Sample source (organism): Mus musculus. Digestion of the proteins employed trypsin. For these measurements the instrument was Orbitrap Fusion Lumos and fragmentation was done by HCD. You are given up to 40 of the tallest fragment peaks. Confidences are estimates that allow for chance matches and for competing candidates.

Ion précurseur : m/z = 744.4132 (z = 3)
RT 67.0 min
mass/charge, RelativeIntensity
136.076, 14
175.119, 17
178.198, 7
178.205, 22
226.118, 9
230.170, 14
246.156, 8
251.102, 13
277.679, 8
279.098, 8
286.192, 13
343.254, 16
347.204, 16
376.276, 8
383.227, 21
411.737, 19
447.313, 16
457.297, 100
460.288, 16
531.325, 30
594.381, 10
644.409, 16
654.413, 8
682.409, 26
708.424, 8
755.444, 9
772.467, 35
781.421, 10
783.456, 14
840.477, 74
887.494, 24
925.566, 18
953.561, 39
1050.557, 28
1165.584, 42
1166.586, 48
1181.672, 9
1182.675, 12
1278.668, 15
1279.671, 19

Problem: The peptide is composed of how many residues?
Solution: Its length is 18 residues.

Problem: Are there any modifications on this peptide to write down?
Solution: Yes. Modification entry: a TMT 6/10/11-plex tag on the N-terminus.

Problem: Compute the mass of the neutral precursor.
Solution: Taking the proton mass 1.00728 off the m/z and then multiplying by 3 gives 2230.218 Da.

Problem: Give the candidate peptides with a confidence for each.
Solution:
#1 [TMT6plex]-LNPQTGLIDYDQLALTAR	high

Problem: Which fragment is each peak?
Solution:
y(1)	175.119
y(2)	246.156
y(3)	347.204
y(4)	460.288
y(5)	531.325
y(6)	644.409
y(7)	772.467
y(8)	887.494
y(9)	1050.557
y(10)	1165.584
y(11)	1278.668
b(1)	343.254
b(2)	457.297
b(4)	682.409
b(5)	783.456
b(6)	840.477
b(7)	953.561
b(9)	1181.672
y(7)-NH3	755.444
a(4)	654.413
a(7)	925.566
int. PQ	226.118
int. DY-CO	251.102
int. DY	279.098
imm Y	136.076
whole tag	230.170
y(10)+i	1166.586
b(9)+i	1182.675
y(11)+i	1279.671

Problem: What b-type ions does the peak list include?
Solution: b1, b2, b4, b5, b6, b7 and b9.

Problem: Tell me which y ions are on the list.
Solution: y1, y2, y3, y4, y5, y6, y7, y8, y9, y10 and y11.